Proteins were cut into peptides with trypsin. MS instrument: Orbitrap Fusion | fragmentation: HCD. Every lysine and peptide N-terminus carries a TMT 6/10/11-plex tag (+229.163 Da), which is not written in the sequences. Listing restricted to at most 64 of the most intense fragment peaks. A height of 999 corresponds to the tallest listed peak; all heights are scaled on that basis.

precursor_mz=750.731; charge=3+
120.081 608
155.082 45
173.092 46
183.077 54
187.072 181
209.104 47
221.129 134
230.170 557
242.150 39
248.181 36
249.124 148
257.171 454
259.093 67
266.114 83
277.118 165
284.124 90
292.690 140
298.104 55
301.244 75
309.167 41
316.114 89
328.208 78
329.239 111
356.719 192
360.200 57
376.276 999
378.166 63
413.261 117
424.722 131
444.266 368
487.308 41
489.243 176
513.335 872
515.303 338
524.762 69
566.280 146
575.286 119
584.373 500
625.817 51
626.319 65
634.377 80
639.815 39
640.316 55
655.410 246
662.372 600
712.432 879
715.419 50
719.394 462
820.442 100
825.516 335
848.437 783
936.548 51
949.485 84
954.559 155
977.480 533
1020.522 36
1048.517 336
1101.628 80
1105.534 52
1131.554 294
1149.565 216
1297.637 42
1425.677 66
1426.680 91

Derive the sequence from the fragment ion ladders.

For the precursor at m/z 750.731 in charge state 3+, the neutral mass is 2249.171 Da.

The y series is read from the C-terminus and starts from water plus a proton (19.018):
y1 376.276: +357.258 = K(+229.16)
y2 513.335: +137.059 = H
y3 584.373: +71.038 = A
y4 655.410: +71.037 = A
y5 712.432: +57.022 = G
y6 825.516: +113.084 = L/I
y7 954.559: +129.043 = E
y8 1101.628: +147.069 = F
From the last y ion to the intact peptide (MH+): 1148.55 = a gap, left open

b fragments, read from the N-terminus, starting with one proton (1.007):
b1 329.239: +328.232 = V with the terminal +229.16
b2 444.266: +115.027 = D
b3 515.303: +71.037 = A
b4 662.372: +147.069 = F
b5 719.394: +57.022 = G
b6 848.437: +129.043 = E
b7 977.480: +129.043 = E
b8 1048.517: +71.037 = A
b9 1149.565: +101.048 = T
b11 1425.677: +276.112 = tentatively E + F, order unknown

With a calculated mass of 2249.173 Da, VDAFGEEATFELGAAHK is the matched peptide. The masses do not tell L from I, so that choice is not read from the ladders.

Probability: 99%
Annotation:
376.276	y1
513.335	y2
257.171	y2(2+)
584.373	y3
292.690	y3(2+)
655.410	y4
328.208	y4(2+)
712.432	y5
356.719	y5(2+)
825.516	y6
413.261	y6(2+)
954.559	y7
1101.628	y8
329.239	b1
444.266	b2
515.303	b3
662.372	b4
719.394	b5
848.437	b6
977.480	b7
1048.517	b8
1149.565	b9
1425.677	b11
936.548	y7-H2O
1131.554	b9-H2O
301.244	a1
487.308	a3
634.377	a4
820.442	a6
949.485	a7
1020.522	a8
155.082	AT-H2O internal
173.092	AT internal
187.072	DA internal
209.104	AH internal
221.129	TF-CO internal
242.150	LGA internal
249.124	TF internal
259.093	EE internal
277.118	FE internal
298.104	GEE-H2O internal
316.114	GEE internal
378.166	TFE internal
120.081	F immonium
230.170	whole tag
1426.680	b11 13C